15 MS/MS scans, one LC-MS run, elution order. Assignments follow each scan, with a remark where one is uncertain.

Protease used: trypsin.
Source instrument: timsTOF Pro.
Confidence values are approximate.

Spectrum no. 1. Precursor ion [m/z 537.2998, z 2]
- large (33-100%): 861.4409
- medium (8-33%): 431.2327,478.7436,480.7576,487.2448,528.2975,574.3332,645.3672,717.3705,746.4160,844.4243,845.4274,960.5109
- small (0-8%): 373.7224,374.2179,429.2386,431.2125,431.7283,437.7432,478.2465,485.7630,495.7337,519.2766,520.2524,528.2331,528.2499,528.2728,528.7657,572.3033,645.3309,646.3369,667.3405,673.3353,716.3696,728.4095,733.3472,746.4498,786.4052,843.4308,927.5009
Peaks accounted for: 574.33 (y5) | 645.37 (y6) | 746.42 (y7) | 861.44 (y8) | 431.23 (y8²⁺) | 960.51 (y9) | 480.76 (y9²⁺) | 429.24 (b4) | 927.50 (b9) | 728.41 (y7-H2O) | 843.43 (y8-H2O) | 844.42 (y8-NH3) | 528.30 (p-H2O²⁺)
Best hit: LVDTAGRVDK, very strong, 99%

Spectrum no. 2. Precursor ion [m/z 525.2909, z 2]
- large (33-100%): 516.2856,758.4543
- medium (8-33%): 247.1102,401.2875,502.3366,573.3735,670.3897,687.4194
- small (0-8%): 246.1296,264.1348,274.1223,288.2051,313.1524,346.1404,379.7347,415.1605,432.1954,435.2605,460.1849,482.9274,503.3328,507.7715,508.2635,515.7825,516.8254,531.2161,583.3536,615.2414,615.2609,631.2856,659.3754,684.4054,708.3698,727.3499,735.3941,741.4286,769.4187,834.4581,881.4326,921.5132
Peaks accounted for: 288.21 (y2) | 401.29 (y3) | 502.34 (y4) | 573.37 (y5) | 687.42 (y6) | 758.45 (y7) | 379.73 (y7²⁺) | 921.51 (y8) | 670.39 (y6-NH3) | 741.43 (y7-NH3) | 274.12 (b2-H2O) | 346.14 (b3-NH3) | 460.18 (b4-NH3) | 531.22 (b5-NH3) | 631.29 (b6-H2O) | 264.13 (a2) | 516.29 (p-H2O²⁺)
Best hit: QYANATLLR, very strong, 99%

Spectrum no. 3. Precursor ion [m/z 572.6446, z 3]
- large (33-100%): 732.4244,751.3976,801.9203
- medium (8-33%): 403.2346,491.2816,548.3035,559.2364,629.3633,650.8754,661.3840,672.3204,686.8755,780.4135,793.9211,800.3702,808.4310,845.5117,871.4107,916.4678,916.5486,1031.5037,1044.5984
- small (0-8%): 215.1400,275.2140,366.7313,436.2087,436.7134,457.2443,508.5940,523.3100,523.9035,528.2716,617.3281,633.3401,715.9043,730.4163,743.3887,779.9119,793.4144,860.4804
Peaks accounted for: 491.28 (y4) | 548.30 (y5) | 661.38 (y6) | 732.42 (y7) | 845.51 (y8) | 916.55 (y9) | 1044.60 (y10) | 629.36 (y12²⁺) | 686.88 (y13²⁺) | 751.40 (y14²⁺) | 801.92 (y15²⁺) | 215.14 (b2) | 672.32 (b6) | 800.37 (b7) | 871.41 (b8) | 793.41 (y15-NH3²⁺) | 793.92 (y15-NH3²⁺+i)
Best hit: ITEDNVQAIALGTDKK, very strong, 99%

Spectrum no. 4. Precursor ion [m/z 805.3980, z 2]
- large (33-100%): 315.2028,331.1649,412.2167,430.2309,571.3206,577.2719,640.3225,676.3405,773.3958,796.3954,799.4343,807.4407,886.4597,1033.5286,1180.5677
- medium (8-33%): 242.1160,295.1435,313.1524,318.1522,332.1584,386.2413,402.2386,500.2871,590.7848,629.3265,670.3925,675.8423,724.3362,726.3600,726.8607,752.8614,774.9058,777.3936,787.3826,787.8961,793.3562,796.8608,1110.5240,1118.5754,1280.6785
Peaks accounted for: 315.20 (y3) | 386.24 (y4) | 500.29 (y5) | 571.32 (y6) | 670.39 (y7) | 799.43 (y8) | 886.46 (y9) | 1033.53 (y10) | 675.84 (y13²⁺) | 726.36 (y14²⁺) | 577.27 (b6) | 724.34 (b7) | 1110.52 (b11) | 242.12 (b3-H2O) | 793.36 (b8-H2O) | 796.40 (p-H2O²⁺) | 318.15 (int SVM) | 726.86 (y14²⁺+i)
Best hit: GTTSVMFSEVANAPAK, very strong, 99%

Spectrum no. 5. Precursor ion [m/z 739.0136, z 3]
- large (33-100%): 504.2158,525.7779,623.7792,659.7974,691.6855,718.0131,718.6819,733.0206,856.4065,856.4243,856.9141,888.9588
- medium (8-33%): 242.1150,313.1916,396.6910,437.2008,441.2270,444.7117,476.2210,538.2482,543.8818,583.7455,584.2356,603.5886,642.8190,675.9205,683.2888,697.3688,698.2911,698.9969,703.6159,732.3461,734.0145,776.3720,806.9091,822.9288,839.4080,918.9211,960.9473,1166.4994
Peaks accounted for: 525.78 (y10²⁺) | 642.82 (y12²⁺) | 856.41 (y16²⁺) | 504.22 (b4) | 584.24 (b5-NH3) | 476.22 (a4) | 733.02 (p-H2O³⁺)
Best hit: M(ox)DQIPSKDSM(ox)PGSLYSDLAK, weak, 60%

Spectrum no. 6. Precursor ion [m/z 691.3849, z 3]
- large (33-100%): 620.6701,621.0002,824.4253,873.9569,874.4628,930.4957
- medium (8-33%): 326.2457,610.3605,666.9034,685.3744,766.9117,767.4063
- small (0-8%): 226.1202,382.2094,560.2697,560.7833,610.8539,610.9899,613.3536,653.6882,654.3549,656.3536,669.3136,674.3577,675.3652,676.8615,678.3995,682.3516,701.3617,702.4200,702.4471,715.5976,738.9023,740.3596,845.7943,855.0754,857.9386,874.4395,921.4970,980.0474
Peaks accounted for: 669.31 (y6) | 740.36 (y7) | 560.27 (y10²⁺) | 766.91 (y14²⁺) | 824.43 (y15²⁺) | 873.96 (y16²⁺) | 930.50 (y17²⁺) | 620.67 (y17³⁺) | 980.05 (y18²⁺) | 326.25 (b3) | 610.36 (b11²⁺) | 666.90 (b12²⁺) | 702.42 (b13²⁺) | 921.50 (y17-H2O²⁺) | 685.37 (p-H2O³⁺) | 621.00 (y17³⁺+i) | 767.41 (y14²⁺+i) | 874.46 (y16²⁺+i)
Best hit: LVLVDSVVKHELASSAYNK, very strong, 99%

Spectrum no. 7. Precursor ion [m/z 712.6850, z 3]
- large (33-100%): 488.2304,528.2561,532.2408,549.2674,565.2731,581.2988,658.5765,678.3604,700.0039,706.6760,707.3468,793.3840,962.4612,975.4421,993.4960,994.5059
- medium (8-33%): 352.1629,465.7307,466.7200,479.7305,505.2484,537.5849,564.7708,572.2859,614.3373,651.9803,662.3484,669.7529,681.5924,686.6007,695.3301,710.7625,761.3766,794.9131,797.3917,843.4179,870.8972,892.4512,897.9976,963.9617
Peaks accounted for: 565.27 (y4) | 678.36 (y5) | 793.38 (y6) | 892.45 (y7) | 993.50 (y8) | 581.30 (y10²⁺) | 549.27 (b5) | 532.24 (b5-NH3) | 706.68 (p-H2O³⁺) | 994.51 (y8+i)
Best hit: IGTYNPNTNPATVDLNFER, strong, 90%

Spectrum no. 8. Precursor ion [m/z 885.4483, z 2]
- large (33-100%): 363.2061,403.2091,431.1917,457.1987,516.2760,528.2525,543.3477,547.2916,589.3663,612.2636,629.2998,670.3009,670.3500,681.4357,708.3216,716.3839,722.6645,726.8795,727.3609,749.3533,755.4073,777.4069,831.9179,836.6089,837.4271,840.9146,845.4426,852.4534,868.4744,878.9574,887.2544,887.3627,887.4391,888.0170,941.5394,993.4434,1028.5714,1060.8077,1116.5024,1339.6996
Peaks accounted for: 1339.70 (y13) | 670.35 (y13²⁺) | 431.19 (b4) | 528.25 (b5) | 629.30 (b6) | 840.91 (y16-H2O²⁺)
Best hit: APDFPTGGYIYGISGVR, weak, 60%

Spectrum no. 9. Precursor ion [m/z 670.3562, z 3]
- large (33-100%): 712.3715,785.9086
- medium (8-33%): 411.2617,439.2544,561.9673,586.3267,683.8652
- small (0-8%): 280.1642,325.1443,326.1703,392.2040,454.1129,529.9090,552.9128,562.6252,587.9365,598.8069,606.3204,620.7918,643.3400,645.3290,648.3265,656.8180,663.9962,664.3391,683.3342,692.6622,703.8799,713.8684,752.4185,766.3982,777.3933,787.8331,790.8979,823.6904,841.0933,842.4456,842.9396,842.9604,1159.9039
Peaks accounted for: 598.81 (y10²⁺) | 683.87 (y12²⁺) | 712.37 (y13²⁺) | 785.91 (y14²⁺) | 842.45 (y15²⁺) | 561.97 (y15³⁺) | 326.17 (b3) | 439.25 (b4) | 586.33 (b5) | 643.34 (b6) | 777.39 (y14-NH3²⁺) | 683.33 (b7-NH3) | 411.26 (a4) | 842.94 (y15²⁺+i)
Best hit: (pyro)-QTLLFGGLESIQHNANRK, strong, 90%

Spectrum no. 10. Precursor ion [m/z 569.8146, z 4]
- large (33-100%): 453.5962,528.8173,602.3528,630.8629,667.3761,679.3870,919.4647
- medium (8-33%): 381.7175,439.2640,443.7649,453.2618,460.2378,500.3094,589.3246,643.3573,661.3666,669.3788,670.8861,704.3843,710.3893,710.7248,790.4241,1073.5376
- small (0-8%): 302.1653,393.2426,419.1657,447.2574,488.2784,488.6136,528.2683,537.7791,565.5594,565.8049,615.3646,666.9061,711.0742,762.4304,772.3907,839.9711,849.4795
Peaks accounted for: 393.24 (y7²⁺) | 443.76 (y8²⁺) | 500.31 (y9²⁺) | 528.82 (y10²⁺) | 602.35 (y11²⁺) | 630.86 (y12²⁺) | 679.39 (y13²⁺) | 453.26 (y13³⁺) | 667.38 (y18³⁺) | 710.39 (y19³⁺) | 790.42 (b6) | 919.46 (b7) | 460.24 (b7²⁺) | 1073.54 (b9) | 669.38 (y6-NH3) | 670.89 (y13-NH3²⁺) | 839.97 (y16-H2O²⁺) | 528.27 (b9-H2O²⁺) | 762.43 (a6) | 565.56 (p-NH3⁴⁺) | 565.80 (p-NH3⁴⁺+i) | 710.72 (y19³⁺+i)
Best hit: FEFRPLEPGFGITVGNALRR, very strong, 99%

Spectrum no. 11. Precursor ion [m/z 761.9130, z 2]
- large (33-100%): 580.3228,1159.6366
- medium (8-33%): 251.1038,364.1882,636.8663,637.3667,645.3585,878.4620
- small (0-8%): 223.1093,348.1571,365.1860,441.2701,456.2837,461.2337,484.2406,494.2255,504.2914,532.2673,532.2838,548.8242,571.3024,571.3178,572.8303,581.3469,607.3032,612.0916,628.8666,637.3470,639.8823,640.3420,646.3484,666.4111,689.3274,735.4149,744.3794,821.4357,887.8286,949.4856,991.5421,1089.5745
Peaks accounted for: 365.19 (y3) | 494.23 (y4) | 607.30 (y5) | 878.46 (y8) | 991.54 (y9) | 1159.64 (y11) | 580.32 (y11²⁺) | 636.87 (y12²⁺) | 251.10 (b2) | 364.19 (b3) | 461.23 (b4) | 532.28 (b5) | 645.36 (b6) | 348.16 (y3-NH3) | 571.32 (y11-H2O²⁺) | 223.11 (a2)
Best hit: SYIPALSALIEM(ox)AK, very strong, 99%

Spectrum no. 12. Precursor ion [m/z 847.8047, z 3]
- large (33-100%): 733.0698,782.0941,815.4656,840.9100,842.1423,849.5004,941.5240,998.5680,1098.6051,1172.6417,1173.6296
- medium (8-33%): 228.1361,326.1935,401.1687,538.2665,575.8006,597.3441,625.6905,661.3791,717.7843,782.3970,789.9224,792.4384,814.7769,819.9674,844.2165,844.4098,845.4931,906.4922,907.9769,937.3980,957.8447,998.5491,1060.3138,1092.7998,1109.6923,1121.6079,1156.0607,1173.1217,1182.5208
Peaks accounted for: 597.34 (y10²⁺) | 941.52 (y16²⁺) | 1098.61 (y19²⁺) | 789.92 (b14²⁺) | 842.14 (p-NH3³⁺)
Best hit: VVFSNLQDKFAVTELFKEISVK, weak, 60%

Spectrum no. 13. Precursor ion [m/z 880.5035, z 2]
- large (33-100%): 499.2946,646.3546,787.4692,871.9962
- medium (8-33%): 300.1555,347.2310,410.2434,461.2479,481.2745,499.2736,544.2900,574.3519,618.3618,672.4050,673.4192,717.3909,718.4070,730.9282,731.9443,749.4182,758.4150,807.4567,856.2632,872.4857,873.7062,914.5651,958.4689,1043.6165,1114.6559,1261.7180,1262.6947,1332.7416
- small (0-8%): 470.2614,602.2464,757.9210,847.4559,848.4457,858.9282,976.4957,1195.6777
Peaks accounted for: 347.23 (y3) | 574.35 (y5) | 673.42 (y6) | 914.57 (y8) | 1043.62 (y9) | 1114.66 (y10) | 1261.72 (y11) | 1332.74 (y12) | 730.93 (y13²⁺) | 787.47 (y14²⁺) | 300.16 (b3) | 499.29 (b5) | 646.35 (b6) | 717.39 (b7) | 544.29 (b10²⁺) | 757.92 (b14²⁺) | 807.46 (b15²⁺) | 410.24 (b4-H2O) | 481.27 (b5-H2O) | 618.36 (a6) | 872.00 (p-NH3²⁺) | 470.26 (int EQLV)
Best hit: ADLKAFAEQLVNLTVK, very strong, 99%

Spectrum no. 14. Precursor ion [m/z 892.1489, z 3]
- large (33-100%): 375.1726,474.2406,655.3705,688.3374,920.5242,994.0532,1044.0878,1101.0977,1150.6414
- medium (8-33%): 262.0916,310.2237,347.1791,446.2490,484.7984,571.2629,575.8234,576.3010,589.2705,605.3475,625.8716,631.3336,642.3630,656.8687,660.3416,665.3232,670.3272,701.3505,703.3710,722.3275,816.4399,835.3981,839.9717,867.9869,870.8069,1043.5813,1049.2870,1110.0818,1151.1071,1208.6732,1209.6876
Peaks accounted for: 484.80 (y8²⁺) | 1209.69 (y11) | 605.35 (y11²⁺) | 920.52 (y17²⁺) | 994.05 (y18²⁺) | 1043.58 (y19²⁺) | 1101.10 (y20²⁺) | 1150.64 (y21²⁺) | 375.17 (b4) | 474.24 (b5) | 589.27 (b6) | 688.34 (b7) | 835.40 (b8) | 571.26 (b6-H2O) | 670.33 (b7-H2O) | 660.34 (a7) | 1044.09 (y19²⁺+i)
Best hit: GGM(ox)IVDVFGIEAFLPGSQIDVKPIR, strong, 90%

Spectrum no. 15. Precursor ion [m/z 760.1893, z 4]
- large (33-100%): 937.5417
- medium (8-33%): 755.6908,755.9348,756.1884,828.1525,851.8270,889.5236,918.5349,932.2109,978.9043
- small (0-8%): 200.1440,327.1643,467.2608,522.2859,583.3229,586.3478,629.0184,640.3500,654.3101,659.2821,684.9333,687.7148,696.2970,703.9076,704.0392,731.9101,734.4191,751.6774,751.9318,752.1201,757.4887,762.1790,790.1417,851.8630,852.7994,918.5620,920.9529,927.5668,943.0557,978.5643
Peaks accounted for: 752.12 (y20³⁺) | 828.15 (y22³⁺) | 851.83 (y23³⁺) | 889.52 (y24³⁺) | 918.53 (y25³⁺) | 937.54 (y26³⁺) | 467.26 (b5-H2O) | 654.31 (b7-NH3) | 755.69 (p-H2O⁴⁺) | 755.93 (p-NH3⁴⁺) | 756.19 (p-NH3⁴⁺+i)
Best hit: NLGSIADLTRLPSALFVIDVLKENIAVR, weak, 60%